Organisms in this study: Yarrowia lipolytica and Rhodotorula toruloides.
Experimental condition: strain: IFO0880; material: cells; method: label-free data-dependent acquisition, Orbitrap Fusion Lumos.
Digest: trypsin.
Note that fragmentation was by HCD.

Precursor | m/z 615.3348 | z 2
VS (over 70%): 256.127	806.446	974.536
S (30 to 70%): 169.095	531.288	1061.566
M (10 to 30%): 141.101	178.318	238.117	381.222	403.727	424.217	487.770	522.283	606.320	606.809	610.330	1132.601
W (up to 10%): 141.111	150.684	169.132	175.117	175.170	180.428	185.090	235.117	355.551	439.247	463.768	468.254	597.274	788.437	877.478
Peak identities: y3 +PHK 381.22 | y4 +S 468.25 | y6 +AA 610.33 | y8 +PV 806.45 | y8++ 403.73 | y9 +A 877.48 | y9++ 439.25 | y10 +P 974.54 | y10++ 487.77 | y11 +S 1061.57 | y11++ 531.29 | y12 +A 1132.60 | b2 +PA 169.10 | b3 +S 256.13 | b5 +PA 424.22 | y8-H2O 788.44 | y11-H2O++ 522.28 | b3-H2O 238.12 | a2 141.10 | precursor-H2O++ 606.32 | int(SP) 185.09 | int(PH) 235.12
Shortlist:
  PASPAPVAASPHK [near certain, 99%]
PTMs: none; Calculated monoisotopic mass: 1228.6564 Da; Precursor error: -1.1 ppm; Protein match: RNA helicase (FGENESH: predicted gene_14.1, A0A0K3CQ33); Position in protein: 22-34; Order taken from the database: P6-V7, P11-K13